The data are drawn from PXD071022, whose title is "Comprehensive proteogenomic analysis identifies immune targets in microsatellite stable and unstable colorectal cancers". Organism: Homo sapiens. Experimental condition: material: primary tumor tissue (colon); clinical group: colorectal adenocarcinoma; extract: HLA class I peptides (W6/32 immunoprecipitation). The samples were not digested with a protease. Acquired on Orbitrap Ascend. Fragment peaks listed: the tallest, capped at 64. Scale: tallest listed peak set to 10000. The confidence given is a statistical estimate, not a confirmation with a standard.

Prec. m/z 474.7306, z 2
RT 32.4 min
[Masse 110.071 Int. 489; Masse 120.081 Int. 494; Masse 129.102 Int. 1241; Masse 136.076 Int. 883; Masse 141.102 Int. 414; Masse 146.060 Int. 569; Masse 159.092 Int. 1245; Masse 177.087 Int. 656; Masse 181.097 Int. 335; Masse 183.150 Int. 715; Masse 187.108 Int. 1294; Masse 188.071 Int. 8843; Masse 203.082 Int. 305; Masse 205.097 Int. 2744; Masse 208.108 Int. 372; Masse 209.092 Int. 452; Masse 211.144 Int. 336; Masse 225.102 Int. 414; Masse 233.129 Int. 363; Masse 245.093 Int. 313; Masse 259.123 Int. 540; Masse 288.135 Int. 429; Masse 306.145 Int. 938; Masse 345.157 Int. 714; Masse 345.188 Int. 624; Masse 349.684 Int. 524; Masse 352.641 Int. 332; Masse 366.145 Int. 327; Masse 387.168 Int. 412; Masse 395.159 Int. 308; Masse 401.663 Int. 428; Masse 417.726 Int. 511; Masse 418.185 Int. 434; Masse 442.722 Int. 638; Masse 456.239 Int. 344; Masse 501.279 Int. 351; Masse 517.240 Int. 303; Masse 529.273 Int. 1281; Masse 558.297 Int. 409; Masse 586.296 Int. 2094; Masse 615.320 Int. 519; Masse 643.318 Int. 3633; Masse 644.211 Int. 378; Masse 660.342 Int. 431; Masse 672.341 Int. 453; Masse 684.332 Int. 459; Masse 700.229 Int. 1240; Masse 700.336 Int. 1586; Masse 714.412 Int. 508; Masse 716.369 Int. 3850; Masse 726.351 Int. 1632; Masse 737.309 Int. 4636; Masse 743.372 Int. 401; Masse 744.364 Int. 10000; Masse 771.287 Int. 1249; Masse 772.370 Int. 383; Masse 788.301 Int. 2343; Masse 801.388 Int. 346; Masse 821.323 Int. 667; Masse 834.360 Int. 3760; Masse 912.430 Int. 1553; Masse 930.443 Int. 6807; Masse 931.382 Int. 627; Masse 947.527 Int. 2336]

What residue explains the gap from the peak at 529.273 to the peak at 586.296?
Observed difference: 57.023. Matching residue: glycine (G). Residue mass: 57.021.

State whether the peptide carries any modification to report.
No, nothing to report.

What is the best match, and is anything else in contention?
RTSPSGGTW
ID confidence: confident

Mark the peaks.
205.097 (y1+ +W), 306.145 (y2+ +T), 345.188 (b3+ +RTS), 529.273 (b5+ +PS), 586.296 (b6+ +G), 643.318 (b7+ +G), 744.364 (b8+ +T), 288.135 (y2-H2O+), 345.157 (y3-H2O+), 726.351 (b8-H2O+), 501.279 (a5+), 558.297 (a6+), 615.320 (a7+), 716.369 (a8+), 159.092 (immonium W)